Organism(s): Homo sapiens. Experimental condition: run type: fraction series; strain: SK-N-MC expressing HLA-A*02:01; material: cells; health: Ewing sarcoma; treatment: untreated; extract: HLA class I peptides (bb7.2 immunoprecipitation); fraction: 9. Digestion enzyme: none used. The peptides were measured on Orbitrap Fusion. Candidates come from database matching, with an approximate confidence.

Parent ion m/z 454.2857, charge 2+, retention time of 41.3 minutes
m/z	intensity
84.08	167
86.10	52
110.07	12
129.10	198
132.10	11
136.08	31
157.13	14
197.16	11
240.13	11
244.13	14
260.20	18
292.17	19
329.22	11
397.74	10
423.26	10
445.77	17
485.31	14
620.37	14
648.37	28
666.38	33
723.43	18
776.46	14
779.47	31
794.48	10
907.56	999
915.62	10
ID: KLSGVYKL
Estimated probability: 0.85
Competing matches: KIKDYKL (0.15)
More than one sequence is compatible with the scan.
Modified residues: none | Elemental formula: C43H74N10O11 | Mass error: +3.3 ppm | Backbone bonds with an ion: 6 of 7 | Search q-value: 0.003 | Taxon: Homo sapiens | Precursor neutral mass: 906.557 Da | Order taken from the database: G4-V5
What each peak is, taking the likeliest candidate: 132.10 is y1 +L, 260.20 is y2 +K, 423.26 is y3 +Y, 666.38 is y6 +SGV, 779.47 is y7 +L, 329.22 is b3 +KLS, 485.31 is b5 +GV, 648.37 is b6 +Y, 776.46 is b7 +K, 620.37 is a6, 445.77 is precursor-NH3²⁺, 907.56 is precursor, 84.08 is imm(K-NH3), 86.10 is imm(L/I), 136.08 is imm(Y)